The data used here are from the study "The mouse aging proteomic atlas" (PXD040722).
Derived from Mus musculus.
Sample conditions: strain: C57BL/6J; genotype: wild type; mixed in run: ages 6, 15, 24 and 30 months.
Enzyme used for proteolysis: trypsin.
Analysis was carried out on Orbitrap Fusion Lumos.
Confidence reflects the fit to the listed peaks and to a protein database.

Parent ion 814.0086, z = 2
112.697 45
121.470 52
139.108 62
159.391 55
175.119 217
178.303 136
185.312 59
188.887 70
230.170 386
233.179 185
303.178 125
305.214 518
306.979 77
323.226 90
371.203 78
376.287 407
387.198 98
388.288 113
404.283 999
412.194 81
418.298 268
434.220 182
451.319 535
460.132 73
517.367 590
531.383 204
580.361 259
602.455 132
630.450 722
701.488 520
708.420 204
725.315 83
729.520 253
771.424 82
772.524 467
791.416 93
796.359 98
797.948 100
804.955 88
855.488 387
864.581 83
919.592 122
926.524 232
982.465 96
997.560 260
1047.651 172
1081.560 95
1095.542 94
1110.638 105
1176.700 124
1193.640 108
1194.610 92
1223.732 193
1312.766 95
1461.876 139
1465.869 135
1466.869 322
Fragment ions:
404.283 b1
630.450 b3
517.367 b2
451.319 y1
701.488 b4
305.214 tag ion
772.524 b5
376.287 a1
855.488 y4
997.560 y6
580.361 y2
926.524 y5
708.420 y3
1223.732 y8
1047.651 b7
602.455 a3
1176.700 b8
919.592 b6
1110.638 y7
Match: [+304.2071]-VLLAAFQEK[+304.2071]
Assignment confidence: 99%
PTMs: a TMTpro tag on the N-terminus and a TMTpro tag on K9
Molecular formula: C64[13C]14H129N13[15N]4O19
Monoisotopic mass: 1626.0002 Da
Precursor error: +1.5 ppm
Organism: Mus musculus